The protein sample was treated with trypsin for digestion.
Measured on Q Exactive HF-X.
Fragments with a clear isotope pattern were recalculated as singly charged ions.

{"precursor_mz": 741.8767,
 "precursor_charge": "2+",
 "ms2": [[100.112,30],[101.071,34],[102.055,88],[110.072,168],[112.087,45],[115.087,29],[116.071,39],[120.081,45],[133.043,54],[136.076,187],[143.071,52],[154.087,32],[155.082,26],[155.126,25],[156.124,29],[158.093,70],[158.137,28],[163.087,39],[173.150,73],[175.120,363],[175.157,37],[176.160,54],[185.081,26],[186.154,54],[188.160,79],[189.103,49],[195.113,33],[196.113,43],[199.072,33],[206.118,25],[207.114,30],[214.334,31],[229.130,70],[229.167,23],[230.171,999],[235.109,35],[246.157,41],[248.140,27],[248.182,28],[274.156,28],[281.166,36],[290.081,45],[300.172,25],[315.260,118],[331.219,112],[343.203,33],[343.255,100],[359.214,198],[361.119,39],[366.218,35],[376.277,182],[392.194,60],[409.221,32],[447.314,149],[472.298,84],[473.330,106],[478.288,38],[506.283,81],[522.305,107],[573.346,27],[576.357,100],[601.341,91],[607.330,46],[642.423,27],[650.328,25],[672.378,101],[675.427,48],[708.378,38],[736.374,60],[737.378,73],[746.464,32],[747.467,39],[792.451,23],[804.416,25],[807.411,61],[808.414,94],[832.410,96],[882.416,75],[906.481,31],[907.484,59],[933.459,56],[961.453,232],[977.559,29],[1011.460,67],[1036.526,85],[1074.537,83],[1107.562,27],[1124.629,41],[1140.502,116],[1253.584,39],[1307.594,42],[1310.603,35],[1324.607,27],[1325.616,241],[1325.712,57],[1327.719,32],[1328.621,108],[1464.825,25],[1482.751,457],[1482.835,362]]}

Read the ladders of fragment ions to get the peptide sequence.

Precursor at m/z 741.8767 and 2+, hence neutral mass 1481.739 Da.

Series: y; read from: C-terminus; start: water plus a proton (19.018):
y1 175.120: +156.102 = R
y2 246.157: +71.037 = A
y3 409.221: +163.064 = Y
y4 522.305: +113.084 = L/I
y ion 882.416: +360.111 = residues not identified by this step
y ion 1011.460: +129.044 = E
y ion 1140.502: +129.042 = E
How far from the last y ion to MH+? 342.24 = L/I with the terminal +229.16

b series, read from the N-terminus, starting from a proton (1.007):
b1 343.255: +342.248 = L/I with the terminal +229.16
b2 472.298: +129.043 = E
b3 601.341: +129.043 = E
b4 672.378: +71.037 = A
b5 832.410: +160.032 = C(+57.02)
b6 961.453: +129.043 = E
b7 1074.537: +113.084 = L/I
Delta mass, final b ion to full peptide (MH+ minus water): 390.20 = residues not identified by this step

The match is [TMT6plex]-IEEAC[Carbamidomethyl]EIYAR (calculated mass 1481.739 Da). Note that the steps do not separate L from I.

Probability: 99%
Marked peaks: 230.171 intact tag, 1482.751 precursor, 175.120 y1, 961.453 b6, 136.076 imm. Y, 315.260 a1, 1140.502 y9, 522.305 y4, 672.378 b4, 343.255 b1, 832.410 b5, 601.341 b3, 102.055 imm. E, 472.298 b2, 1074.537 b7, 882.416 y7, 229.130 y2-NH3, 158.093 y1-NH3, 1011.460 y8, 392.194 y3-NH3, 933.459 a6, 133.043 imm. C(cam), 112.087 imm. R-NH3, 246.157 y2, 361.119 int EAC[Carbamidomethyl], 409.221 y3, 573.346 a3, 804.416 a5